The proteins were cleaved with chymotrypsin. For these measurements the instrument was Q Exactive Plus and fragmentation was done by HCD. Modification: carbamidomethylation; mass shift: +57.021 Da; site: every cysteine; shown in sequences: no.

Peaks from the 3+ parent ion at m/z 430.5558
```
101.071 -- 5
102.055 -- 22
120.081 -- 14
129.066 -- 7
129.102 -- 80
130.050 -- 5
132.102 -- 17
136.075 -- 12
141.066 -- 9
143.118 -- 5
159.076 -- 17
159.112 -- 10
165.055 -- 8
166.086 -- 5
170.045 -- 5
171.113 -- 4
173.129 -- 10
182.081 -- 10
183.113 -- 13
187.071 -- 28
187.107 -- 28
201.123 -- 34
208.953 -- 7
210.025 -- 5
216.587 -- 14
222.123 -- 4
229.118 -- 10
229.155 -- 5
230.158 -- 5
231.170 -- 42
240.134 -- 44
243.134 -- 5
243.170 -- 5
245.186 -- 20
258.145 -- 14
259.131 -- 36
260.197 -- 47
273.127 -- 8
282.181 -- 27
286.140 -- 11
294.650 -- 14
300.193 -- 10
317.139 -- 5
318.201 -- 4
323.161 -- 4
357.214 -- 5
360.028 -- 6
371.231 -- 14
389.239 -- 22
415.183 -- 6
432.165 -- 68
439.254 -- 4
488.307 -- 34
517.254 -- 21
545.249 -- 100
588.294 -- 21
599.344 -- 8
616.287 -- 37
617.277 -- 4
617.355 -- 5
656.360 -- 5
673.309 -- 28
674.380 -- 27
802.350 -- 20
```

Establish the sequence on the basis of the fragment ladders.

In neutral form, the 3+ precursor at m/z 430.5558 has a mass of 1288.646 Da.

The y-ion series, read from the C-terminus, with a start of 19.018 (water plus a proton):
y1 132.102: +113.084 = L/I
y2 260.197: +128.095 = K
y3 389.239: +129.042 = E
y4 488.307: +99.068 = V
y5 617.355: +129.048 = E
Gap from the last y ion to MH+: 672.30 = a gap, left open

b fragments, read from the N-terminus, starting with one proton (1.007):
b2 317.139: +316.132 = a gap that could be C(+57.02) + R
b3 432.165: +115.026 = D
b4 545.249: +113.084 = L/I
b5 616.287: +71.038 = A
b6 673.309: +57.022 = G
b7 802.350: +129.041 = E

The steps fix <gap 316.132>DLAGEVEKL, where a mass stands for residues that they leave open. L is written for L/I.

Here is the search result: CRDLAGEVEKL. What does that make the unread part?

C(cam)R accounts for the 316.132 gap (calc. 316.132).
Total: 1288.645 Da calculated, 1288.646 Da from the precursor.

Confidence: 99%
Peak labels: 545.249 -> b4, 432.165 -> b3, 260.197 -> y2, 240.134 -> internal EK-H2O, 616.287 -> b5, 488.307 -> y4, 201.123 -> internal DL-CO, 187.071 -> internal GE, 673.309 -> b6, 102.055 -> imm. E, 389.239 -> y3, 517.254 -> a4, 588.294 -> a5, 802.350 -> b7, 159.076 -> internal GE-CO, 132.102 -> y1, 371.231 -> y3-H2O, 216.587 -> b3(2+), 258.145 -> internal EK, 286.140 -> internal GEV, 229.118 -> internal DL, 599.344 -> y5-H2O, 273.127 -> b4(2+), 129.066 -> internal AG, 415.183 -> internal GEVE, 317.139 -> b2, 656.360 -> y6-H2O, 617.355 -> y5, 243.170 -> y2-NH3, 101.071 -> internal AG-CO, 357.214 -> internal VEK